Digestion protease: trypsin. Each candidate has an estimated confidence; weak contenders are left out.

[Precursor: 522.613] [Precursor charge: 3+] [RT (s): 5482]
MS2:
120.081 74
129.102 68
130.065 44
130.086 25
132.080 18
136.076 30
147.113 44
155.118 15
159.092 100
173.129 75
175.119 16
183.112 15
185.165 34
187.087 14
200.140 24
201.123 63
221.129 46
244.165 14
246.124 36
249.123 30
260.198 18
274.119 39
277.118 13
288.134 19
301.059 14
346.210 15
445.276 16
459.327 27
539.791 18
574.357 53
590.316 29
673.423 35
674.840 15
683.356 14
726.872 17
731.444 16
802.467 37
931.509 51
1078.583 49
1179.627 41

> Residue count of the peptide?
Residues: 13.

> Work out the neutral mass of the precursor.
That works out to 1564.817 Da: (m/z − 1.00728) × 3.

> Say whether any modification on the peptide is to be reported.
Modifications to report: none.

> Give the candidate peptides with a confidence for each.
LSWTFEEVDAKLK
Confidence in the match: 99%

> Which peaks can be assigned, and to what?
y_1	147.11
y_2	260.20
y_4	459.33
y_5	574.36
y_6	673.42
y_7	802.47
y_8	931.51
y_9	1078.58
y_9 2+	539.79
y_10	1179.63
y_10 2+	590.32
y_11 2+	683.36
y_12 2+	726.87
b_2	201.12
y_1-H2O	129.10
y_1-NH3	130.09
y_11-NH3 2+	674.84
b_2-H2O	183.11
a_2	173.13
internal-AK	200.14
internal-TF-CO	221.13
internal-SW-CO	246.12
internal-TF	249.12
internal-SW	274.12
internal-FE	277.12
internal-WT	288.13
Imm-F	120.08
Imm-W	159.09